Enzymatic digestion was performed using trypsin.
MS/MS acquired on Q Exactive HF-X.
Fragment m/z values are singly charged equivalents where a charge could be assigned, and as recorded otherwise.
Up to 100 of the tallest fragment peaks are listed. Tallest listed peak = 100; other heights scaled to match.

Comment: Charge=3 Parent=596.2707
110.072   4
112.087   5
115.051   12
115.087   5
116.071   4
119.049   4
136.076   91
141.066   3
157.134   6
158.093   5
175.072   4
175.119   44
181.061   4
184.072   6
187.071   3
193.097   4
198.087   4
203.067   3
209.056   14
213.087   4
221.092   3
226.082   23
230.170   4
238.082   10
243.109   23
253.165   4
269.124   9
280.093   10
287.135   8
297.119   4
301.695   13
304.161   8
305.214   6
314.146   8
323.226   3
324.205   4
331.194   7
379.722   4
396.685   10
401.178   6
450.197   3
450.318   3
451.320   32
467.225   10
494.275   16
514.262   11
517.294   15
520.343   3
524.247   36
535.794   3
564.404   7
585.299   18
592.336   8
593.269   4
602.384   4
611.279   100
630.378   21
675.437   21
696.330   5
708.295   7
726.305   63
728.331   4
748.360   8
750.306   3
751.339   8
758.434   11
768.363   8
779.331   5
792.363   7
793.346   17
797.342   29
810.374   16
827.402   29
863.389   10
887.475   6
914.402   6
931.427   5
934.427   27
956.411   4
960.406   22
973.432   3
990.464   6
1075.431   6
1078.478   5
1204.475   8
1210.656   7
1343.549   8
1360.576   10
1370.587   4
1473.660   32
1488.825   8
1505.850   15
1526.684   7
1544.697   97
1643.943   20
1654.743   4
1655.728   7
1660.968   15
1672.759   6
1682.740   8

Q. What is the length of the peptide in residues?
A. Its length is 15 residues.

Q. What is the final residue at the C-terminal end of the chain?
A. Arginine, i.e. R.

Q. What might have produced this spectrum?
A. NQALREDYADSGYER, 99%

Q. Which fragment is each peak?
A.
* 112.087 = imm(R-NH3)
* 136.076 = imm(Y)
* 158.093 = y1-NH3
* 175.072 = DS-CO internal
* 175.119 = y1
* 187.071 = AD internal
* 193.097 = GY-CO internal
* 203.067 = DS internal
* 221.092 = GY internal
* 226.082 = b2-NH3
* 243.109 = b2
* 287.135 = y2-NH3
* 297.119 = b3-NH3
* 304.161 = y2
* 314.146 = b3
* 401.178 = RED internal
* 450.197 = y3-NH3
* 467.225 = y3
* 514.262 = LRED internal
* 524.247 = y4
* 593.269 = y5-H2O
* 611.279 = y5
* 708.295 = y6-H2O
* 726.305 = y6
* 728.331 = y12-H2O(2+)
* 779.331 = y7-H2O
* 797.342 = y7
* 810.374 = b7-NH3
* 827.402 = b7
* 960.406 = y8
* 973.432 = b8-NH3
* 990.464 = b8
* 1075.431 = y9
* 1204.475 = y10
* 1343.549 = y11-NH3
* 1360.576 = y11
* 1473.660 = y12
* 1526.684 = y13-H2O
* 1544.697 = y13
* 1654.743 = y14-H2O
* 1655.728 = y14-NH3
* 1672.759 = y14

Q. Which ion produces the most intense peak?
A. m/z 611.279 is assigned as y5, that is, the last 5 residues (SGYER), charge 1+.

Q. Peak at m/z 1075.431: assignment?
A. mz=1075.431; ion=y9; description=the last 9 residues (DYADSGYER), charge 1+

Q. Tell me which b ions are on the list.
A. b2, b3, b7 and b8.